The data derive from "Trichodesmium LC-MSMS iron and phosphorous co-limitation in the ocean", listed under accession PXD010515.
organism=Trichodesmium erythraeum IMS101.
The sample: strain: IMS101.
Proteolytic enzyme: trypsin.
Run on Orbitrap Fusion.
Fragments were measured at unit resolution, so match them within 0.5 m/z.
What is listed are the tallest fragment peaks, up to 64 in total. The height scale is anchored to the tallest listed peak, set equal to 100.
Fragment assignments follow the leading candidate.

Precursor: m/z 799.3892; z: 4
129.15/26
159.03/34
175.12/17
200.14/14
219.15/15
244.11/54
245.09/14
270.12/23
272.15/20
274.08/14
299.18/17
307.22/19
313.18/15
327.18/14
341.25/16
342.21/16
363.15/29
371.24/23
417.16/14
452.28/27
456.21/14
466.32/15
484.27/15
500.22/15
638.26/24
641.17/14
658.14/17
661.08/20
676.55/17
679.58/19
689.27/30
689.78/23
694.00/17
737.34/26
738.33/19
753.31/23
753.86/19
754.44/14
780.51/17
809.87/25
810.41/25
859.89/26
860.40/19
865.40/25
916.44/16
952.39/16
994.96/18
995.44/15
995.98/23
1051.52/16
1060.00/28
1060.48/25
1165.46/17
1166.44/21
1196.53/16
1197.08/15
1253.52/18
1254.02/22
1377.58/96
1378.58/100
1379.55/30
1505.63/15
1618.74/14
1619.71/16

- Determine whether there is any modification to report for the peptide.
  None.

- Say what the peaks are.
  y1 175.12
y3 452.28
y4 638.26
y5 737.34
y6 865.40
y10 1377.58
y11 1505.63
y11^2 753.31
y12 1618.74
y12^2 809.87
y14^2 916.44
y16^2 994.96
y17^2 1060.00
y19^2 1196.53
y20^2 1254.02
b2 129.15
b3 244.11
b8 689.27
y2-NH3 272.15
a4 363.15
y8 or b22^2 1165.46
W immonium 159.03
y10 13C 1378.58
y12 13C 1619.71

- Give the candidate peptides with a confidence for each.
  AGDFAGAVDSWESALVLKPDYHQVWYNR
Match probability: 0.99
Close rivals: n/a

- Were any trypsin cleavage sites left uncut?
  Missed sites: 0.